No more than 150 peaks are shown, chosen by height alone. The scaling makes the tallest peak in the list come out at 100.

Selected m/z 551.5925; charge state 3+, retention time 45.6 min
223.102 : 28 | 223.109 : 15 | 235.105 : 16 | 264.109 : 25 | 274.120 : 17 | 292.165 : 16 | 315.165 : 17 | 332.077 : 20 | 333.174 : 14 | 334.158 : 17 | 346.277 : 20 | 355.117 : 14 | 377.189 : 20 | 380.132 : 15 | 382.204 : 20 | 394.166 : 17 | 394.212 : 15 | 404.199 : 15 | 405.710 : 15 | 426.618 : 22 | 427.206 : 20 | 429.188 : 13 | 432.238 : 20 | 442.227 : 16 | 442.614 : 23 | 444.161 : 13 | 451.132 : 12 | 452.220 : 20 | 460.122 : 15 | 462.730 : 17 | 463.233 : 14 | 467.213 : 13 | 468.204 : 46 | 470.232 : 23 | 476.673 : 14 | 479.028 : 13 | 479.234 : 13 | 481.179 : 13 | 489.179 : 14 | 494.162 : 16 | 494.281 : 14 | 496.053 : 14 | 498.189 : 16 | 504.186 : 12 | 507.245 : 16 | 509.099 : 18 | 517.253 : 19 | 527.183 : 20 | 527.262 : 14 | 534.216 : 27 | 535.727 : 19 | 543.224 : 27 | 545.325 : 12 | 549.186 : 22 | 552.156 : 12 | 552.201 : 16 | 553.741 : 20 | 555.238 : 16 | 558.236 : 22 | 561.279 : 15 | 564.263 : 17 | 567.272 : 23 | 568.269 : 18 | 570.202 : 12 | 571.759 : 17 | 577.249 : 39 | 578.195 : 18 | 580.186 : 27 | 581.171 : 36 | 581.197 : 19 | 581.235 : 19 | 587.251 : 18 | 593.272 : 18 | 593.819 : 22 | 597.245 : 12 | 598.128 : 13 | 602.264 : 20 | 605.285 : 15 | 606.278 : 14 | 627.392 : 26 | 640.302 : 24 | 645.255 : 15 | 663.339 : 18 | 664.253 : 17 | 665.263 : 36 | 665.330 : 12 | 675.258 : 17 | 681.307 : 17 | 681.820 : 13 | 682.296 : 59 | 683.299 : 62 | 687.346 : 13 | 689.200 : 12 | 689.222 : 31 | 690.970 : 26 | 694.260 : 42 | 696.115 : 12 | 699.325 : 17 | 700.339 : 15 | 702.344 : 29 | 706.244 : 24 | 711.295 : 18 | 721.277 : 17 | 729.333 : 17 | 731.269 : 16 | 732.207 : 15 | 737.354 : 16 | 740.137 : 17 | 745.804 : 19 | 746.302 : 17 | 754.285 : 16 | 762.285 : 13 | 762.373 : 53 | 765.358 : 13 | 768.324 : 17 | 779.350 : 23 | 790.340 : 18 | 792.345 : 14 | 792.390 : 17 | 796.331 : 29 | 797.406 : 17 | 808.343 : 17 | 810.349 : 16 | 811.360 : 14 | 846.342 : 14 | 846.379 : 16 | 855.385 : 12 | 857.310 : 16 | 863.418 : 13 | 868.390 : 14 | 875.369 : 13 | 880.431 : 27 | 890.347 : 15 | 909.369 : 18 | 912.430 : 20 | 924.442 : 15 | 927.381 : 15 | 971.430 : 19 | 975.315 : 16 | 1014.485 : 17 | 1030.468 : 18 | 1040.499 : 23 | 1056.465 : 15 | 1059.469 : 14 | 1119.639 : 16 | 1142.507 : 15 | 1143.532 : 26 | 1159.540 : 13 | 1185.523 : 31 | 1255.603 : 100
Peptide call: YSFIENHGC[Carbamidomethyl]LVDAK, 90%
Elemental formula: C73H109N19O23S
Measured neutral mass: 1651.756 Da
Residues whose order the peaks leave open: Y1-F3, N6-H7, G8-C9, D12-K14
Peaks accounted for: 223.109: a2 | 315.165: y3-H2O | 333.174: y3 | 432.238: y4 | 507.245: y9 2+ | 545.325: y5 | 571.759: y10 2+ | 602.264: b10-H2O 2+ | 640.302: b5 | 687.346: y6-H2O | 762.373: y7 | 1142.507: y10 | 1255.603: y11

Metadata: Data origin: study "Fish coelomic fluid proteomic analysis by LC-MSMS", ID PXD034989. enzyme=trypsin. The measurements were made on timsTOF Pro.